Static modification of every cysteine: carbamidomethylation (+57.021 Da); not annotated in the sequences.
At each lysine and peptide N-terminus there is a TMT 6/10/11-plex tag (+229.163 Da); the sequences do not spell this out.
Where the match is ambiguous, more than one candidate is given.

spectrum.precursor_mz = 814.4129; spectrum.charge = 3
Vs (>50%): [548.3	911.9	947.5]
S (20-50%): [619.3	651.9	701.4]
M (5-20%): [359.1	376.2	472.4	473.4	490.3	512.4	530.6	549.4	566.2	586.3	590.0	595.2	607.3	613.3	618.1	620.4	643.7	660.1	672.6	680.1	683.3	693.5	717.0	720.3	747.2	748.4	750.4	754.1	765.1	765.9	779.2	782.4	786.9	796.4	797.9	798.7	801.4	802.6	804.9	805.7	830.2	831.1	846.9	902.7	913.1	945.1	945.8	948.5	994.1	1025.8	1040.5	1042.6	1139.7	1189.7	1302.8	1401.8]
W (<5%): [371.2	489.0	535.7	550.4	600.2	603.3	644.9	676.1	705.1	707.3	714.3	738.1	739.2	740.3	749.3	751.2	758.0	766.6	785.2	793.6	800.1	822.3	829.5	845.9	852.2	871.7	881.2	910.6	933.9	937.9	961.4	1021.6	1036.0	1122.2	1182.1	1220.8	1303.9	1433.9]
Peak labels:
ion	m/z
y4	548.3
y5 +A	619.3
y6 +Y	782.4
b9	1189.7
b9²⁺	595.2
b10 +I	1302.8
b10²⁺	651.9
b11 +V	1401.8
b11²⁺	701.4
b12²⁺ +E	765.9
b14²⁺ +EY	911.9
b15²⁺ +A	947.5
b8-H2O	1042.6
b9-H2O²⁺	586.3
y4+i	549.4
y5+i	620.4
b10+i	1303.9
Top hit: NFVDGNLAEIVEEYAPEFR
Estimated confidence: 99%
PTMs: only the fixed ones | Molecular formula: C108[13C]4H166N25[15N]O35 | Monoisotopic mass: 2440.2113 Da | Precursor mass error: +2.3 ppm | Intensity explained: 44% | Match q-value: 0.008 | Source protein: Mod5 protein sorting/negative effector of RNA Pol III synthesis (PAPYR_8998, A0ABQ8U9D3) | Protein positions: 112-130 | Neutral mass: 2440.217 Da | Residues whose order the peaks leave open: N1-E9, P16-R19

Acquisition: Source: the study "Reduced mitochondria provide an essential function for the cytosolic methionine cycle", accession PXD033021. The sample was obtained from Paratrimastix pyriformis. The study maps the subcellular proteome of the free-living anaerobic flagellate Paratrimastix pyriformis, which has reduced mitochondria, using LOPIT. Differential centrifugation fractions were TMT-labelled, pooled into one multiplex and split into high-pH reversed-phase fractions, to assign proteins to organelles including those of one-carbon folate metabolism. Sample details: material: cells; tmt channels: differential centrifugation subcellular fractions (LOPIT). The proteins were cleaved with trypsin. Instrument: Orbitrap Fusion; fragmentation: CID. The fragment scans are low resolution (about ±0.5 m/z).